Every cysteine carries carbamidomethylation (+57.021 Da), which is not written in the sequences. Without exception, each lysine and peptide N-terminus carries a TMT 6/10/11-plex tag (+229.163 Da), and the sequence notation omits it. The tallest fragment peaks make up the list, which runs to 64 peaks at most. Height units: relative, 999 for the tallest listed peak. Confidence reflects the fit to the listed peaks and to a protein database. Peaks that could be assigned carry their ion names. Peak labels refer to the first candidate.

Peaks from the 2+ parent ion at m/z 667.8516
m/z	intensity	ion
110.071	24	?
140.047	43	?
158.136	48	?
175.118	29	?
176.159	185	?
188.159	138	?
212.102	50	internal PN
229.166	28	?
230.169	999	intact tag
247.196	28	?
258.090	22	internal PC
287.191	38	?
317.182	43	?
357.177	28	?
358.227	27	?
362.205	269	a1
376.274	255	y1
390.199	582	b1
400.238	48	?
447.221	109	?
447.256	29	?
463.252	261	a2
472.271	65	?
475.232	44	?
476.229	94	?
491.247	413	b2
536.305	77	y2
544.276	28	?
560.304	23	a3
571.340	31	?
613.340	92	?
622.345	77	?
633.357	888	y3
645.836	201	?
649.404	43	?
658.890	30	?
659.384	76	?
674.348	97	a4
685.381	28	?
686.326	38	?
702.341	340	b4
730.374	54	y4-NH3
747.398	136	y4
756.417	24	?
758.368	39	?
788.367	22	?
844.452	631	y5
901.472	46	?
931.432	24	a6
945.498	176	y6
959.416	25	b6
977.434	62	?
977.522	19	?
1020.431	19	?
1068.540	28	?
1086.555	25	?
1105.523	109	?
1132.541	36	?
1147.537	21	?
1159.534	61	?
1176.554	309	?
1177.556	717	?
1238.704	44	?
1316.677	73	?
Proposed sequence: CTPNPCK (0.99)
PTMs: only the fixed ones | Calculated monoisotopic mass: 1333.6888 Da | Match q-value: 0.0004

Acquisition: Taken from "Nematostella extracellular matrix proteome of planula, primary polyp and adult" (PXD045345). The sample derives from Nematostella vectensis. Recorded for this sample: material: decellularized mesoglea (extracellular matrix). Proteolysis was carried out with trypsin. MS used: Q Exactive.